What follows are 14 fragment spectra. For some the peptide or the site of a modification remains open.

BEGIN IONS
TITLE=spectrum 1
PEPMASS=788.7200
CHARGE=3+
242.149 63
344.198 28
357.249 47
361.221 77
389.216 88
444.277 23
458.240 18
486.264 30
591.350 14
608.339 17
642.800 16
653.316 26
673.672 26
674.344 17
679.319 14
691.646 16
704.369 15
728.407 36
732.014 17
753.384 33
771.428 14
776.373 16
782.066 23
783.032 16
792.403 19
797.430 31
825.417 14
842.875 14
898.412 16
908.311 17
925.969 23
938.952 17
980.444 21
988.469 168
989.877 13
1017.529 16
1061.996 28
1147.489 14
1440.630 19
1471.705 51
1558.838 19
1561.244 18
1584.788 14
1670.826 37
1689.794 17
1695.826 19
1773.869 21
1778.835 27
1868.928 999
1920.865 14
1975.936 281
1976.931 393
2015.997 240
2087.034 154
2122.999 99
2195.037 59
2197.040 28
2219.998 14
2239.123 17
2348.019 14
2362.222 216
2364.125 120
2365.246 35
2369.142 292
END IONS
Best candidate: none found
Observed mass: 2363.138 Da

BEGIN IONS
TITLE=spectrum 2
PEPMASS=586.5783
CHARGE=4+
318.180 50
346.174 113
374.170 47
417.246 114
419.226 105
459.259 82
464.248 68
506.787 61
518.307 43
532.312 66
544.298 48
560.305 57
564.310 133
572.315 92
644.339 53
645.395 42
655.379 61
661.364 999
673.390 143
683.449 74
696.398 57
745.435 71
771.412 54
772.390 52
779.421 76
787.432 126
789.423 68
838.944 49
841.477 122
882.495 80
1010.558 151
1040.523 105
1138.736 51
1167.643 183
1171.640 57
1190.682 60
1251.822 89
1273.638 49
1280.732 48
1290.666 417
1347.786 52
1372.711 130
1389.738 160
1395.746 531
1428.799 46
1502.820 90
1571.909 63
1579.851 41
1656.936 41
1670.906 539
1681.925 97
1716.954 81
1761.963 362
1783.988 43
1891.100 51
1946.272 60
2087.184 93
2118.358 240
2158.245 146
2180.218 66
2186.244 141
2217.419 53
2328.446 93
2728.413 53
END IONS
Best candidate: T[Dehydrated]LSYLLPAIVHINHQPFLER
Estimated confidence: toss-up, 50%
Other possibilities: TLS[Dehydrated]YLLPAIVHINHQPFLER (toss-up, 40%)
The fragments leave the site open.
Observed mass: 2342.284 Da
Ion assignments under the best match: y3 (417.25); int(PAIVH) (518.31); a5 (532.31); b5 (560.31); y4 (564.31); y5-NH3 (644.34); a6 (645.40); b6-H2O (655.38); y5 (661.36); b6 (673.39); y6-H2O (771.41); y6-NH3 (772.39); y13 2+ (787.43); y6 (789.42); b8 (841.48); y8 (1040.52); b11 (1190.68); y10-NH3 (1273.64); y10 (1290.67); y11-NH3 (1372.71); y11 (1389.74); y12 (1502.82); y14 (1670.91); b16-H2O (1761.96); y15 (1783.99)

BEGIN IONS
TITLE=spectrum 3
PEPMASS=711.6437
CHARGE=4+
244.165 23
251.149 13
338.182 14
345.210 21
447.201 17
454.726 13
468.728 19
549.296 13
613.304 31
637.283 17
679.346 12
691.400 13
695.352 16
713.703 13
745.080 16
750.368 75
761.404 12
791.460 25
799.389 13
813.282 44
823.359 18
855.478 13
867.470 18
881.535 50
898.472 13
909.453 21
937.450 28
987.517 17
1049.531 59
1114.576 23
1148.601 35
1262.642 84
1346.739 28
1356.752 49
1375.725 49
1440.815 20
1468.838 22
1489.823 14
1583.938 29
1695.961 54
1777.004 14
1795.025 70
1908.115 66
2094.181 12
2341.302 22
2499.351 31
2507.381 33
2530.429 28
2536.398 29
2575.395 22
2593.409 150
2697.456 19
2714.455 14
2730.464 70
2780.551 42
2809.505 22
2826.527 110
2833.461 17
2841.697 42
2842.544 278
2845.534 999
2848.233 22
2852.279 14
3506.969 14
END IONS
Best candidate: LHSFQHWLVNLIIKQMM[Oxidation]LIHTPK
Estimated confidence: likely, 70%
Observed mass: 2842.546 Da
Ion assignments: y2 (244.17); b2 (251.15); b3 (338.18); y3 (345.21); b7 2+ (468.73); b5 (613.30); b6 (750.37); y13 2+ (791.46); y7 (855.48); b21 3+ (867.47); b8 (1049.53); y9 (1114.58); b9 (1148.60); b10 (1262.64); b11 (1375.73); y12 (1468.84); y14 (1695.96); y15-H2O (1777.00); y15 (1795.03); y16 (1908.12); y17 (2094.18); y19-H2O (2341.30); b20 (2499.35); b21-CH4SO (2536.40); y21-H2O (2575.40); y21 (2593.41); b22 (2697.46); y22 (2730.46)

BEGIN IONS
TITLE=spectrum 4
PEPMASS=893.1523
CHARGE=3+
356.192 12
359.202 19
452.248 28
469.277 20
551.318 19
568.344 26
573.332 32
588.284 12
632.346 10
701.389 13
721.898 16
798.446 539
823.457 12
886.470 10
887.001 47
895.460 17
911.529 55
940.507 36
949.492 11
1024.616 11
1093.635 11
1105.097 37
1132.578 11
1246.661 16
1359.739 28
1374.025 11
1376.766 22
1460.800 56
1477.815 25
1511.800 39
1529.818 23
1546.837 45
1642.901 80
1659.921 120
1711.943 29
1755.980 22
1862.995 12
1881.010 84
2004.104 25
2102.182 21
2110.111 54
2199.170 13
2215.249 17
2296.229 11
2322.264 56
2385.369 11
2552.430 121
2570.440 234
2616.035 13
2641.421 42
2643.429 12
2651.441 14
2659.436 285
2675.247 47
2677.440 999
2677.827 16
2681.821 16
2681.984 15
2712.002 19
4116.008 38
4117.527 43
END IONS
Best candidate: no confident match
Observed mass: 2676.435 Da

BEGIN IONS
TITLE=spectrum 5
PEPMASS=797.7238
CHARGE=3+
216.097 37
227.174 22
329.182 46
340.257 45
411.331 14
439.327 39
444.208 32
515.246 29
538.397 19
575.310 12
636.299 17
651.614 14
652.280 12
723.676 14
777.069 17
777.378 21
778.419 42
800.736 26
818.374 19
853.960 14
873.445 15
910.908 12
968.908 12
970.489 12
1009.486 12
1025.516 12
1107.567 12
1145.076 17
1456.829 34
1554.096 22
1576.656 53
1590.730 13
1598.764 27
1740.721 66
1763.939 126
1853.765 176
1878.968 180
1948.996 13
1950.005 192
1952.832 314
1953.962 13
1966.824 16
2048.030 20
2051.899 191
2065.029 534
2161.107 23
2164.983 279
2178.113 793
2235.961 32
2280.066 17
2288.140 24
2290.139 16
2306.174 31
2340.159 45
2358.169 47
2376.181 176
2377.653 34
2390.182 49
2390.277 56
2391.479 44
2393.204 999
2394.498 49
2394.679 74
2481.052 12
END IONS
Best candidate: LILVVNYSC[Carbamidomethyl]PNHYEDYVHR
Estimated confidence: likely, 65%
Observed mass: 2390.150 Da
Ion assignments: b2 (227.17); b3 (340.26); a4 (411.33); b4 (439.33); b5 (538.40); y6 (818.37); y12 (1576.66); y14 (1853.77); y15 (1952.83); y16 (2051.90); y17 (2164.98)

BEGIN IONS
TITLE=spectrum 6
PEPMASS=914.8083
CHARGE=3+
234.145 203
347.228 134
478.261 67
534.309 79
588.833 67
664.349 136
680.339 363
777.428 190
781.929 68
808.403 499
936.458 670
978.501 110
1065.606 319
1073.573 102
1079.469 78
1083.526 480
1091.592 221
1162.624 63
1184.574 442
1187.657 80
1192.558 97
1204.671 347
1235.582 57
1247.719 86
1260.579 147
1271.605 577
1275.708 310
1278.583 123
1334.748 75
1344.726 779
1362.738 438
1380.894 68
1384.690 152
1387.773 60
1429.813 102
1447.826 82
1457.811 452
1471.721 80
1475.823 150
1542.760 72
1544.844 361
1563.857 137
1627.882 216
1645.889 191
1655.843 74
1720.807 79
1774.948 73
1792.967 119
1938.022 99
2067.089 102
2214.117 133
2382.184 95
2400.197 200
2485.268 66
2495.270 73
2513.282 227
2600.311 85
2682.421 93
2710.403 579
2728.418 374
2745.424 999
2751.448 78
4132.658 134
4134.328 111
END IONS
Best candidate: unknown
Observed mass: 2741.403 Da

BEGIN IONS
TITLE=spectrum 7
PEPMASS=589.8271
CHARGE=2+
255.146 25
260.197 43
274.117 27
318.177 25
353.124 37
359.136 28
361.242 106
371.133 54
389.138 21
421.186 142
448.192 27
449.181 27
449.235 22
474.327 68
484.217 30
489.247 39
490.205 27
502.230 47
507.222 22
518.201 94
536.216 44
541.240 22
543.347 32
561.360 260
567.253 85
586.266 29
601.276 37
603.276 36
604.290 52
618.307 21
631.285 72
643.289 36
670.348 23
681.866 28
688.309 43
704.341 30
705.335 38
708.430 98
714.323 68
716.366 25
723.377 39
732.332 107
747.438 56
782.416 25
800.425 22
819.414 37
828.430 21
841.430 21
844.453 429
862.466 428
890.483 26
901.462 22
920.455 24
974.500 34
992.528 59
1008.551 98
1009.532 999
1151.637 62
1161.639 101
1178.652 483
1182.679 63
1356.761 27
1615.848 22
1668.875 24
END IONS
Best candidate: no confident match
Observed mass: 1177.640 Da

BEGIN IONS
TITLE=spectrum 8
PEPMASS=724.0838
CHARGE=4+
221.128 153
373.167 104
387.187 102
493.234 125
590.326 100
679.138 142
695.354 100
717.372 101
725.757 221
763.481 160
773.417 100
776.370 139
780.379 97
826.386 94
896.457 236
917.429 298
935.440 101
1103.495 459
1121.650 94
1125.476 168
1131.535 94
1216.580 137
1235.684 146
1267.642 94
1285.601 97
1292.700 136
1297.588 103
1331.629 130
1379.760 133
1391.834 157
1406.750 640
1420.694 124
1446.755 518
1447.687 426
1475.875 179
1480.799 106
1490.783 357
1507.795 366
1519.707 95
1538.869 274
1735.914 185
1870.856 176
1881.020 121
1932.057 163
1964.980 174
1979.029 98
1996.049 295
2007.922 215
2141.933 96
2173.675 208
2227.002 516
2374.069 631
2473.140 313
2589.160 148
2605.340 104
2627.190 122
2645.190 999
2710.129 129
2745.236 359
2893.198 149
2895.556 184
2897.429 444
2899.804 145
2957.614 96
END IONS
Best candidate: FTGDVFGYHGYTFANLGEHEFVEEK
Estimated confidence: very likely, 90%
Calculated monoisotopic mass: 2892.3031 Da; Observed mass: 2892.306 Da; Residues the ladder does not order: F1-T2, G3-D4, G7-H9, G10-N15, G17-E18, E20-K25
Ion assignments: a2 (221.13); int(TGDV) (373.17); y3-H2O (387.19); y6 (780.38); y7 (917.43); y16 2+ (935.44); y9 (1103.50); y10 (1216.58); y19 (2227.00); y20 (2374.07); y21 (2473.14); y23-H2O (2627.19); y23 (2645.19)

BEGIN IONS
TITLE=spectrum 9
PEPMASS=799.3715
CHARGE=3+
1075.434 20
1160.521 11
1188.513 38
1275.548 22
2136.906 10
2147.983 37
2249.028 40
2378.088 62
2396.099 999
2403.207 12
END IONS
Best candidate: FTDDDKTDHLSWEW[Dioxidation]NLTIK
Estimated confidence: long shot, 20%
Other possibilities: FTDDDKTDHLSW[Dioxidation]EWNLTIK (long shot, 20%)
The fragments leave the site open.
Observed mass: 2395.093 Da
Ion assignments under the best match: b9 (1075.43); a10 (1160.52); b10 (1188.51); b11 (1275.55); b17 (2136.91); y17 (2147.98); y18 (2249.03); parent (2396.10)

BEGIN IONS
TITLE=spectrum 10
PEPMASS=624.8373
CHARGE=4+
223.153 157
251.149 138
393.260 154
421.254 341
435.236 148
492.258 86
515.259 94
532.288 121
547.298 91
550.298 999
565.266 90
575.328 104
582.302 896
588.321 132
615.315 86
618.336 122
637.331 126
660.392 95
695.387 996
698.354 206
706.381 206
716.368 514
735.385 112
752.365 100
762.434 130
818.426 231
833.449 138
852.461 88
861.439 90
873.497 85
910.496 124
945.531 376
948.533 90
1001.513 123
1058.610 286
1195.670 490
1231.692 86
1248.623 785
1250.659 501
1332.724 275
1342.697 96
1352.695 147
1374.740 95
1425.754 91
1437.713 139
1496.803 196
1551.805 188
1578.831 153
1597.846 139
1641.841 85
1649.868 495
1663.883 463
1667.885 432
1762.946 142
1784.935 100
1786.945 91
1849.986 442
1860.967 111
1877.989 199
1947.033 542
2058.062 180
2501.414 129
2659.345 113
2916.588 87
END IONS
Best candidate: HIGIEPS[Dehydrated]LATYHHIIHLFYPR
Estimated confidence: likely, 70%
Other possibilities: HIGIEPSLAT[Dehydrated]YHHIIHLFYPR (long shot, 15%)
The fragments leave the site open.
Observed mass: 2495.320 Da
Ion assignments under the best match: a2 (223.15); b2 (251.15); a4 (393.26); b4 (421.25); y3 (435.24); b5-H2O (532.29); b5 (550.30); y4 (582.30); int(PS[Dehydrated]LATY) (615.32); y5 (695.39); b7-H2O (698.35); b7 (716.37); y7 (945.53); y8 (1058.61); y9 (1195.67); y10 (1332.72); b14 (1551.81); y12-H2O (1578.83); y13-H2O (1649.87); y13 (1667.89); y14-H2O (1762.95); y15 (1849.99); y16 (1947.03); y17-H2O (2058.06)

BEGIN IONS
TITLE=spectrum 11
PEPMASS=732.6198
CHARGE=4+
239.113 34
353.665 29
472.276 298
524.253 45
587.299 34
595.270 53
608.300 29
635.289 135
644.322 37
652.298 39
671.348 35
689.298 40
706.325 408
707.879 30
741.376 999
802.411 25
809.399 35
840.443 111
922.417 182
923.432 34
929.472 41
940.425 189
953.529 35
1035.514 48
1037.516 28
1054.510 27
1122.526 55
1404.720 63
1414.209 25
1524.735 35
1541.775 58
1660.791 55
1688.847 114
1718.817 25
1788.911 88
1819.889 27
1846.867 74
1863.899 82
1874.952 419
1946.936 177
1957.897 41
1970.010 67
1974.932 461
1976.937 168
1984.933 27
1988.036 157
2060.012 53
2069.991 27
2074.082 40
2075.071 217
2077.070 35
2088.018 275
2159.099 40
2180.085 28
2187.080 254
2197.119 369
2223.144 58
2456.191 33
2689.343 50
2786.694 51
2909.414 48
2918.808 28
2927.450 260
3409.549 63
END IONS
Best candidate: THT[Dehydrated]QGQAFSLSVFHHWQIVPGDPLDK
Estimated confidence: likely, 80%
Observed mass: 2926.450 Da
Ion assignments: b2 (239.11); b7 2+ (353.67); y4 (472.28); y5 (587.30); int(PGDPLD) (595.27); b6 (635.29); y6 (644.32); b7-NH3 (689.30); b7 (706.33); y7 (741.38); y8 (840.44); b9-H2O (922.42); y16-NH3 2+ (929.47); b9 (940.43); y9 (953.53); b11-H2O (1122.53); y12 (1404.72); y13 (1541.78); b15 (1660.79); y14 (1688.85); b16 (1846.87); y16 (1874.95); a17 (1946.94); b17-NH3 (1957.90); y17-H2O (1970.01); b17 (1974.93); y17 (1988.04); a18 (2060.01); b18-H2O (2069.99); y18 (2075.07); b18 (2088.02); a19 (2159.10); b19 (2187.08); b22 (2456.19); y24 (2689.34); parent (2927.45)

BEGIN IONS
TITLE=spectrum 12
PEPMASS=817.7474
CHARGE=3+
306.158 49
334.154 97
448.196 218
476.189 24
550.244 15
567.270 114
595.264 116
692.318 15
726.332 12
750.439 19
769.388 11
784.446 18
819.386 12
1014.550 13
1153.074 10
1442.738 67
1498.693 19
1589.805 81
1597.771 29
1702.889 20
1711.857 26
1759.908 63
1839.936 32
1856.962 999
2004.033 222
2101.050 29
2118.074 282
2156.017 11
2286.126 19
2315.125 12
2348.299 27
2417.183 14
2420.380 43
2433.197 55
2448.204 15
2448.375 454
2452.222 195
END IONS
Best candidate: FWNFPGIFGNQQQHYLDVIK
Estimated confidence: very likely, 90%
Calculated monoisotopic mass: 2450.2172 Da; Observed mass: 2450.220 Da; Residues the ladder does not order: F1-W2, G9-H14, Y15-K20
Ion assignments: a2 (306.16); b2 (334.15); b3 (448.20); a4 (567.27); b4 (595.26); b5 (692.32); y6 (750.44); y12 (1442.74); y13 (1589.81); y14 (1702.89); y15 (1759.91); y16-NH3 (1839.94); y16 (1856.96); y17 (2004.03); y18-NH3 (2101.05); y18 (2118.07); y19-H2O (2286.13)

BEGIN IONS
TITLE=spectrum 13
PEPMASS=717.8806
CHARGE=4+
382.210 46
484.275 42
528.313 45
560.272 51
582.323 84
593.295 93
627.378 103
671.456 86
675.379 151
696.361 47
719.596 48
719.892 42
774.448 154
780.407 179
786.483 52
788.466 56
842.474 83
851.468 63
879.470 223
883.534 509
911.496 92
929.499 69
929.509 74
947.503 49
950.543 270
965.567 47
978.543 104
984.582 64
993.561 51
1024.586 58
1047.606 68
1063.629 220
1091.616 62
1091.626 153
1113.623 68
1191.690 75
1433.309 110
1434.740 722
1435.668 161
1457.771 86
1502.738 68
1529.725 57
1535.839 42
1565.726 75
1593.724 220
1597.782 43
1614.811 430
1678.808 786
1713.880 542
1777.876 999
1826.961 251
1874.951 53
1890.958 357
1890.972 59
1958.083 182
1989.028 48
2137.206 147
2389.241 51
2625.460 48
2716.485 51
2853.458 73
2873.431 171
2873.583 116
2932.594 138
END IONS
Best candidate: GFFKKGDVVIVLT[Dehydrated]GWRPGSGFTNTM[Oxidation]R
Estimated confidence: long shot, 10%
Other possibilities: GFFKKGDVVIVLTGWRPGSGFT[Dehydrated]NTM[Oxidation]R (long shot, 5%); GFFKKGDVVIVLTGWRPGSGFTNT[Dehydrated]M[Oxidation]R (long shot, 5%); GFFKKGDVVIVLTGWRPGS[Dehydrated]GFTNTM[Oxidation]R (long shot, 5%)
The fragments leave the site open.
Observed mass: 2867.493 Da
Ion assignments under the best match: y15 3+ (560.27); y16 3+ (593.30); b7 (780.41); b8 (879.47); a9 (950.54); b9 (978.54); a10 (1063.63); b10 (1091.63); parent 2+ (1434.74); y14 (1565.73); y15-CH4SO (1614.81); y15 (1678.81); y16-CH4SO (1713.88); y16 (1777.88); y17-CH4SO (1826.96); y17 (1890.96); y22 (2389.24)

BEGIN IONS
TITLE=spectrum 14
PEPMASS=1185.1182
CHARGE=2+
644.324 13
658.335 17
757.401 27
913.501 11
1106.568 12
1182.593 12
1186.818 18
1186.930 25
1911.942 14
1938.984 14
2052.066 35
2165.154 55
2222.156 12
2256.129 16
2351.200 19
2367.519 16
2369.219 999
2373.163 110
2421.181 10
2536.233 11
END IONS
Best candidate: IPNFWVTTFVNHPQVSALLGE
Estimated confidence: very likely, 90%
Calculated monoisotopic mass: 2368.2216 Da; Observed mass: 2368.222 Da; Residues the ladder does not order: P2-W5, T7-F9, V10-H12, P13-A17
Ion assignments: b5 (658.34); b6 (757.40); y9 (913.50); b9 (1106.57); b17 (1938.98); b18 (2052.07); b19 (2165.15); b20 (2222.16); y20 (2256.13); parent (2369.22)

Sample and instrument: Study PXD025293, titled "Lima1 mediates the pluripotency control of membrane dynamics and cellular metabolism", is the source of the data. The sample was prepared from Mus musculus. The study examines the role of Lima1 in mouse embryos and pluripotent stem cells, including its control by the naive pluripotency circuit and its function in membrane blebbing and mitochondrial energetics. This proteomics dataset identifies potential Lima1 interactors by proximity-dependent biotinylation followed by enrichment of biotinylated peptides. The proteins were cleaved with trypsin. The instrument was timsTOF Pro. Charge deconvolution was applied to those fragments whose charge was readable.